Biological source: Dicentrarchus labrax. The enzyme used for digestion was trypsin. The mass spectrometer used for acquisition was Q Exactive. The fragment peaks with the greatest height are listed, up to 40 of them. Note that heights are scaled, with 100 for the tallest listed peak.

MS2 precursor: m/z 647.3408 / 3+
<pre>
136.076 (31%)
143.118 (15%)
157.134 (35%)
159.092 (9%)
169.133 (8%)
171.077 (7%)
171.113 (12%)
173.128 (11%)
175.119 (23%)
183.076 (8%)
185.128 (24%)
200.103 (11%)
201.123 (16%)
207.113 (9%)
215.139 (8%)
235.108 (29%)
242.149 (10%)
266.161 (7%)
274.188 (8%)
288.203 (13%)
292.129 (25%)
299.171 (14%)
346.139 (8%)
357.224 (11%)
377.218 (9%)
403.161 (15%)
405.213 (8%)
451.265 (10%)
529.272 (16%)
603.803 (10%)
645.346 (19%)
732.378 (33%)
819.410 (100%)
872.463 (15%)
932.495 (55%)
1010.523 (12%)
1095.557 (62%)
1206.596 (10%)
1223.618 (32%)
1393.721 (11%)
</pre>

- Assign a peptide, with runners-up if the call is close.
  - IAQSFGLQYLSSGHYLR (99%)

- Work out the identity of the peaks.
  819.410 y7, 1095.557 y9, 932.495 y8, 157.134 a2, 732.378 y6, 1223.618 y10, 136.076 immonium Y, 235.108 internal-SF, 292.129 internal-QY, 185.128 b2, 175.119 y1, 645.346 y5, 201.123 internal-LS, 529.272 b5-H2O, 143.118 internal-GL-CO, 299.171 internal-GLQ, 288.203 y2, 171.113 internal-GL, 173.128 internal-LS-CO, 1393.721 y12, 200.103 internal-AQ, 1206.596 y10-NH3, 451.265 y3, 603.803 y10-NH3++, 242.149 internal-LQ, 207.113 internal-SF-CO, 405.213 internal-LQY

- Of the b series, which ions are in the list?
  b2.

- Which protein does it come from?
  GTP:AMP phosphotransferase AK3, mitochondrial (AK3, A0A8C4IMU6), residues 24 to 40.

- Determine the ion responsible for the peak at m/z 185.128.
  Assignment for m/z 185.128: b2, i.e. the first 2 residues (IA), charge 1+.